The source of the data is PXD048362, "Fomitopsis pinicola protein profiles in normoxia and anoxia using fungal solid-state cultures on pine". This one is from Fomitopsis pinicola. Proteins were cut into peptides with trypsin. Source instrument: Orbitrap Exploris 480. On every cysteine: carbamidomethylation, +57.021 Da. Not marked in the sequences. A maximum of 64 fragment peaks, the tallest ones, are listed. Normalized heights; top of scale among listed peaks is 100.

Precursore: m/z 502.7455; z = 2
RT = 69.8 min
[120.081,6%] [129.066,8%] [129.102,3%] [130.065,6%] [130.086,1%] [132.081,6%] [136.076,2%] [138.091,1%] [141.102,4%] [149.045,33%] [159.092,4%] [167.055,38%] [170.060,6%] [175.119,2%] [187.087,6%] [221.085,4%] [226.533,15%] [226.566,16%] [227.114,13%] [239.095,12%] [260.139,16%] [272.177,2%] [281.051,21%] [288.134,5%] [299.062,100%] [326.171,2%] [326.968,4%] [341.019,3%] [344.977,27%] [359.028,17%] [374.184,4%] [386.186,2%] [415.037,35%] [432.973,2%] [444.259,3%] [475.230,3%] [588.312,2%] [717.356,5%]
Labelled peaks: y2 (227.114) | y3 (374.184) | y4 (475.230) | y5 (588.312) | y6 (717.356) | b2 (288.134) | a2 (260.139) | imm. F (120.081) | imm. W (159.092)
Best hit: TWEITFHA
Probability correct: 85%
Modified residues: none
Elemental formula: C48H65N11O13
Calculated monoisotopic mass: 1003.4763 Da
Mass error: +0.1 ppm
Explained intensity: 13%
Bond coverage: 5 of 7
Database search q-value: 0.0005
Source protein: WD40 repeat-like protein (DAEQUDRAFT_752634, A0A165M6N7)
Location: 589-596
Neutral mass: 1003.476 Da